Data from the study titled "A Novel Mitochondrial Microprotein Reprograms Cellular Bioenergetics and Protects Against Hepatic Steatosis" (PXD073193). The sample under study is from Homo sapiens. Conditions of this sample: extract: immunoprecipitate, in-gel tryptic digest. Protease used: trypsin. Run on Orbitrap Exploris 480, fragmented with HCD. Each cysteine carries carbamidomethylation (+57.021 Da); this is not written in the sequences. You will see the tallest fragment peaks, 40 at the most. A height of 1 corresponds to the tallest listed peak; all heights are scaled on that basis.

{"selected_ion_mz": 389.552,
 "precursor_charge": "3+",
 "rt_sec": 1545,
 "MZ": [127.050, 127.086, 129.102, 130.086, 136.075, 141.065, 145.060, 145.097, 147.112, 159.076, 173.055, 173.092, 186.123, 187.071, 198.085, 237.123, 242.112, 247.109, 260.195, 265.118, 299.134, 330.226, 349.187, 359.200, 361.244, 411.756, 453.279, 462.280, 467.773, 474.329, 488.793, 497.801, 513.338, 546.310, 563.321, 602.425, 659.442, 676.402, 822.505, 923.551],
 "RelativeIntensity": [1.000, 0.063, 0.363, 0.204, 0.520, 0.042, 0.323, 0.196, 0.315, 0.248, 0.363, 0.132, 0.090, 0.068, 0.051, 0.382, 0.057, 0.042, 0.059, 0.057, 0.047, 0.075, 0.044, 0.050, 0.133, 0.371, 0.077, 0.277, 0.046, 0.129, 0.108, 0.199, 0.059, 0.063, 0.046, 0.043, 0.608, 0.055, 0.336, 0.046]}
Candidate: GDATYGKLTLK [0.99]
PTMs: none
Elemental formula: C52H87N13O17
Intensity explained: 79%
Bond coverage: 9 of 10
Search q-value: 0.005
Organism: Aequorea victoria
Observed mass: 1165.634 Da
Fragment annotation: 659.442 [y6+], 136.075 [imm. Y], 237.123 [internal TY-CO], 411.756 [y7++], 173.055 [b2+], 129.102 [y1-H2O+], 822.505 [y7+], 145.060 [a2+], 147.112 [y1+], 462.280 [y8++], 159.076 [internal DA-CO], 130.086 [y1-NH3+], 497.801 [y9++], 145.097 [internal AT-CO], 361.244 [y3+], 173.092 [internal AT], 474.329 [y4+], 488.793 [y9-H2O++], 186.123 [internal GK], 453.279 [y8-H2O++], 330.226 [y6++], 187.071 [internal DA], 546.310 [y10-H2O++], 260.195 [y2+], 265.118 [internal TY], 923.551 [y8+], 349.187 [internal YGK], 602.425 [y5+], 247.109 [internal TY-H2O]